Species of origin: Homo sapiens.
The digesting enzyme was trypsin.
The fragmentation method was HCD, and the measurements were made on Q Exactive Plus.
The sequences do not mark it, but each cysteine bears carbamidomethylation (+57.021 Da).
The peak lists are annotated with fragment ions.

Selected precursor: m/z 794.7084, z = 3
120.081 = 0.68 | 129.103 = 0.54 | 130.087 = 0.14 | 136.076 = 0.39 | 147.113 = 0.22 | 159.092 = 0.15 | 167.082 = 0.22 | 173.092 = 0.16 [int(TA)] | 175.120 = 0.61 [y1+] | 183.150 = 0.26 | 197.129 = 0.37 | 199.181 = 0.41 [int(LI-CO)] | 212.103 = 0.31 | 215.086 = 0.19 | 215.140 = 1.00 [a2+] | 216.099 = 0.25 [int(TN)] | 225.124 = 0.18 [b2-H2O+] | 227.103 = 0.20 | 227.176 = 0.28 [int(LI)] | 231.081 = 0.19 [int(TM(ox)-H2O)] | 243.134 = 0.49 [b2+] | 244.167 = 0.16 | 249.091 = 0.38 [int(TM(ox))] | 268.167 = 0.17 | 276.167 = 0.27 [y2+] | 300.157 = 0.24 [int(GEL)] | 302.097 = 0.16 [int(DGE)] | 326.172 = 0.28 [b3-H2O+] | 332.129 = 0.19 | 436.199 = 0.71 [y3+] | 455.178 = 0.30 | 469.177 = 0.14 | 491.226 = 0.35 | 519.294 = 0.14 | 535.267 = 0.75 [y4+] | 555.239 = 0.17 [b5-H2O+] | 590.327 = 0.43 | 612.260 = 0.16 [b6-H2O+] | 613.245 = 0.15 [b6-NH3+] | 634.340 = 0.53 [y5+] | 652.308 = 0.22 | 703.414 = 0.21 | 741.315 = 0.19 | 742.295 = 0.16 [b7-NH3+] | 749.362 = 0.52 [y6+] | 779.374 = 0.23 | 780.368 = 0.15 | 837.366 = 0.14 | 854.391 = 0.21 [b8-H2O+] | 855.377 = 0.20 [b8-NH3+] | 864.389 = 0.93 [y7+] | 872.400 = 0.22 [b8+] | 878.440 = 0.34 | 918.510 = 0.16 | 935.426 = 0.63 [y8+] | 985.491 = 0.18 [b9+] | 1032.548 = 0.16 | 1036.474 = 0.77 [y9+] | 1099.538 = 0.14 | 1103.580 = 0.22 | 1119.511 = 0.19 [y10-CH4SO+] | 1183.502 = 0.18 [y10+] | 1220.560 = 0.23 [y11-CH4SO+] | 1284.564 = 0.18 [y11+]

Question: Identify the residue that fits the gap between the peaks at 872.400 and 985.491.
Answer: Gap of 113.091 observed, consistent with residue mass 113.084 for leucine or isoleucine (L/I).

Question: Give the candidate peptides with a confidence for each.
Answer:
#1 ELTNDGELILTM(ox)TADDVVCTR, almost certain, 99%

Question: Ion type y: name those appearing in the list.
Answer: y1, y2, y3, y4, y5, y6, y7, y8, y9, y10 and y11.

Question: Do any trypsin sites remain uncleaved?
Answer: No.

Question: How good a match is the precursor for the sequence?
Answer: The error is -2.4 ppm, given a calculated m/z of 794.7103.

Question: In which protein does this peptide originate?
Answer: Cellular retinoic acid-binding protein 2 (CRABP2, P29373), residues 113 to 133.